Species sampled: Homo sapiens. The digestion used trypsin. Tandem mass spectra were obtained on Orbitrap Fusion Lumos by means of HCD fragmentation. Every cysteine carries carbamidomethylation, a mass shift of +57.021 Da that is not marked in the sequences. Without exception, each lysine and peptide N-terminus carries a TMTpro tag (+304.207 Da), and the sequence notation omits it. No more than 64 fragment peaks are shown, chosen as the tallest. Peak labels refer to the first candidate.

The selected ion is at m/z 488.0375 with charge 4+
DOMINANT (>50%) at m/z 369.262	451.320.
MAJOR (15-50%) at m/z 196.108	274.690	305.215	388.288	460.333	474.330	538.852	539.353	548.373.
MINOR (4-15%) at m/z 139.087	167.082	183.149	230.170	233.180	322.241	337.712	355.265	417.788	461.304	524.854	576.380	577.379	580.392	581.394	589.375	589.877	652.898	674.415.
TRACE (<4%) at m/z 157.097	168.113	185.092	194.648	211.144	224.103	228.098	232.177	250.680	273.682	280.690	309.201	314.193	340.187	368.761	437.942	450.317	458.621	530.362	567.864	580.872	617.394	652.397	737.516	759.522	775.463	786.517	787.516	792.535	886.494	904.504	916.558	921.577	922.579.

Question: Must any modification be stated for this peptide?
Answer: Yep: phosphorylation on S7.

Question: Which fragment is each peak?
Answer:
ion	m/z
y1 +K	451.320
y2 +P	548.373
y2++	274.690
b1 +K	737.516
b1++	369.262
b2++ +P	417.788
b3++ +I	474.330
b4++ +E	538.852
b5++ +T	589.375
y2-H2O	530.362
y3-H3PO4	617.394
y3-H3PO4++	309.201
y4-H3PO4	674.415
y4-H3PO4++	337.712
y5-H3PO4	775.463
y6-H3PO4	904.504
b7-H3PO4++	652.397
int(PI-CO)	183.149
int(PI)	211.144
int(PIE)	340.187
tag ion	305.215
b4++ 13C	539.353

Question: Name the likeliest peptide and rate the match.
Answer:
* KPIETGS[+79.9663]PK, confident

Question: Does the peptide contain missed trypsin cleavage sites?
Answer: No.

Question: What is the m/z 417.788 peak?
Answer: Ion: b2++. m/z: 417.788. Corresponds to the first 2 residues (KP), charge 2+.

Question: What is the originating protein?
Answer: Serine/arginine-rich splicing factor 11 (SRSF11, Q05519), residues 443 to 451.

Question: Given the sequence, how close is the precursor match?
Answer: Calc. m/z 488.0377, error -0.4 ppm.